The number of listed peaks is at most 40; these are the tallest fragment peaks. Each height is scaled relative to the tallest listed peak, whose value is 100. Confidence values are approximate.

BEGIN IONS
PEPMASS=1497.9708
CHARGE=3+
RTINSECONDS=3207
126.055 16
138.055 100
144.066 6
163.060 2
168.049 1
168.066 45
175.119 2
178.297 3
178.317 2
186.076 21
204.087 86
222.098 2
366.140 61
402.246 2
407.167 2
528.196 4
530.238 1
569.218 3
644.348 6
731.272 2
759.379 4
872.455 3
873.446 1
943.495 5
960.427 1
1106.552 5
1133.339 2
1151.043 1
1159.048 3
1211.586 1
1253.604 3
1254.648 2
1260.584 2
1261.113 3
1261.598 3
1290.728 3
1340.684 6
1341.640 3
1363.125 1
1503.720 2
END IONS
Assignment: GETLEIGNYSFYALDNQNLR, glycosylated (about 2175 Da of glycan, composition uncertain) 90%
Measured neutral mass: 4490.891 Da
Peaks accounted for: ox HexNAc fragment (138.055); ox HexNAc fragment (144.066); ox HexNAc-2H2O (168.066); y1 (175.119); ox HexNAc-H2O (186.076); ox HexNAc (204.087); ox HexHexNAc (366.140); y3 (402.246); ox Hex2HexNAc (528.196); b5 (530.238); y5 (644.348); y6 (759.379); y7 (872.455); y8 (943.495); b9-NH3 (960.427); y9 (1106.552); Y0++ (1159.048); y10 (1253.604); Y1++ (1260.584); y11 (1340.684); y12 (1503.720)

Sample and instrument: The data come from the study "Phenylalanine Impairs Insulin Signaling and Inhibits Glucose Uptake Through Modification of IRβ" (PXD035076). Source organism: Homo sapiens. Experimental condition: strain: HepG2; material: cells; genotype: ectopic expression of FLAG-tagged insulin receptor; extract: anti-FLAG immunoprecipitation of insulin receptor, on-bead trypsin digest. Proteins were digested with trypsin. Spectra were recorded on Orbitrap Fusion Lumos using HCD fragmentation.